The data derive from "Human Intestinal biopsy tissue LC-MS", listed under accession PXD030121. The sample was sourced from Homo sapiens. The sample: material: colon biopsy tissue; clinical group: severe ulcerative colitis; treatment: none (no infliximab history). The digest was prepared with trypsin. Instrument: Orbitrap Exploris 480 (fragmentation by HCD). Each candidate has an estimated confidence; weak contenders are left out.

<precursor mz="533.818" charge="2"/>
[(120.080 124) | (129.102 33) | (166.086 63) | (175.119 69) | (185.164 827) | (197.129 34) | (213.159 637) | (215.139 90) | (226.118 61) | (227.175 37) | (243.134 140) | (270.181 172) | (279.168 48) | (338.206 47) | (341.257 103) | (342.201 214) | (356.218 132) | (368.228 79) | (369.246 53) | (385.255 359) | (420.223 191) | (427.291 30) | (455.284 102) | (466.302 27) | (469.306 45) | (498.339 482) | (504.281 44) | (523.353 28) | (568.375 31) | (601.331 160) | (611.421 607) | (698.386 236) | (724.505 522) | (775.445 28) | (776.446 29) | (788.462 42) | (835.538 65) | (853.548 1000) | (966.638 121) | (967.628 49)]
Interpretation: VLGVPPPQIF (confidence 99%)
Mods: none
Molecular formula: C53H83N11O12
Calculated monoisotopic mass: 1065.6223 Da
Intensity explained: 37%
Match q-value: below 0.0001
From protein: Palladin (PALLD, Q8WX93)
Protein's organism: Homo sapiens
Termini: one end was not made by the enzyme
Stretches of unproven order: V1-L2, P7-Q8
Fragment assignments:
[(120.080 124) "F immonium" | (129.102 33) "?" | (166.086 63) "y1" | (175.119 69) "?" | (185.164 827) "a2" | (197.129 34) "?" | (213.159 637) "b2" | (215.139 90) "?" | (226.118 61) "?" | (227.175 37) "?" | (243.134 140) "?" | (270.181 172) "b3" | (279.168 48) "y2" | (338.206 47) "?" | (341.257 103) "?" | (342.201 214) "?" | (356.218 132) "?" | (368.228 79) "?" | (369.246 53) "b4" | (385.255 359) "?" | (420.223 191) "int PPPQ" | (427.291 30) "?" | (455.284 102) "?" | (466.302 27) "b5" | (469.306 45) "?" | (498.339 482) "?" | (504.281 44) "y4" | (523.353 28) "?" | (568.375 31) "?" | (601.331 160) "y5" | (611.421 607) "?" | (698.386 236) "y6" | (724.505 522) "?" | (775.445 28) "?" | (776.446 29) "?" | (788.462 42) "b8" | (835.538 65) "?" | (853.548 1000) "?" | (966.638 121) "?" | (967.628 49) "?"]